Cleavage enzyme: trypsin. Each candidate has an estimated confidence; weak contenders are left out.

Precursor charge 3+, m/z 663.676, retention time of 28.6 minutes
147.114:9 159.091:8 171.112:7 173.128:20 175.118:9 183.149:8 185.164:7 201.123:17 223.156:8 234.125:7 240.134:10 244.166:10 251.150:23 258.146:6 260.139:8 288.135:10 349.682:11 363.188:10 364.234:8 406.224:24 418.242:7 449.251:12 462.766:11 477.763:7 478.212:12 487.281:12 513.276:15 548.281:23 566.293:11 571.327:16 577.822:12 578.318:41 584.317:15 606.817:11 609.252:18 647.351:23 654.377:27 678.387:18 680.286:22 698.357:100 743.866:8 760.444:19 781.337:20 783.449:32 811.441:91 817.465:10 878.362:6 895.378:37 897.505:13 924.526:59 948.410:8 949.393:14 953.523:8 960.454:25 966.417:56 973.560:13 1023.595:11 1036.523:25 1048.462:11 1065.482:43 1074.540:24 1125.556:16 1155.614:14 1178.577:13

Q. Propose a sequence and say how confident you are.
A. RIENANILVANTAMDTDK (confidence 99%)

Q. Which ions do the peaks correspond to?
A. 147.11 = y1 | 171.11 = internal VA | 349.68 = b6(2+) | 363.19 = y3 | 406.22 = b7(2+) | 462.77 = b8(2+) | 478.21 = y4 | 513.28 = b4 | 584.32 = b5 | 609.25 = y5 | 680.29 = y6 | 698.36 = b6 | 781.34 = y7 | 783.45 = a7 | 811.44 = b7 | 878.36 = y8-NH3 | 895.38 = y8 | 924.53 = b8 | 948.41 = y9-H2O | 949.39 = y9-NH3 | 966.42 = y9 | 1023.60 = b9 | 1048.46 = y10-NH3 | 1065.48 = y10 | 1178.58 = y11